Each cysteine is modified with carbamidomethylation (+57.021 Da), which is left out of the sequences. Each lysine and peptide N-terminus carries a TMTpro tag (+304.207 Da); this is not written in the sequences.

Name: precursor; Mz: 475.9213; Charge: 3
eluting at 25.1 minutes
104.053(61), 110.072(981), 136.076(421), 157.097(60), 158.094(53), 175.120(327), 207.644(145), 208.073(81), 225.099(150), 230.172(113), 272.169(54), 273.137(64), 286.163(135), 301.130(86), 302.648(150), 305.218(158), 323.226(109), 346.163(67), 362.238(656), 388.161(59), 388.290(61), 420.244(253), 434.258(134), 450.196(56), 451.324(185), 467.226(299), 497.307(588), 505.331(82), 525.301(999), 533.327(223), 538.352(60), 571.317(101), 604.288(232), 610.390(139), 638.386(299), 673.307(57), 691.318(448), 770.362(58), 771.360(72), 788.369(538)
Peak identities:
* 175.120 = y1
* 467.226 = y3
* 604.288 = y4
* 302.648 = y4^2
* 691.318 = y5
* 346.163 = y5^2
* 788.369 = y6
* 362.238 = b1
* 525.301 = b2
* 638.386 = b3
* 158.094 = y1-17
* 450.196 = y3-17
* 673.307 = y5-18
* 770.362 = y6-18
* 497.307 = a2
* 610.390 = a3
* 225.099 = int SH
* 273.137 = int HY-28
* 301.130 = int HY
* 388.161 = int SHY
* 110.072 = imm. H
* 136.076 = imm. Y
* 305.218 = whole tag
Matches:
1. GYLPSHYER	0.99
Modified residues: only the fixed ones
Calculated mass: 1424.7373 Da
Error: +3.3 ppm
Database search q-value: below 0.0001
Source protein: Pre-mRNA-processing-splicing factor 8 (Prpf8, Q99PV0)
Position in protein: 2250-2258
Protein's organism: Mus musculus
Observed mass: 1424.742 Da
Residues the ladder does not order: Y7-E8

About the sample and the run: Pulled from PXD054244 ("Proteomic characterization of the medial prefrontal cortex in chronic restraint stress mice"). The origin of the sample is Mus musculus. Recorded for this sample: material: medial prefrontal cortex. Proteins were subjected to digestion with trypsin. Acquisition instrument: Orbitrap Fusion Lumos.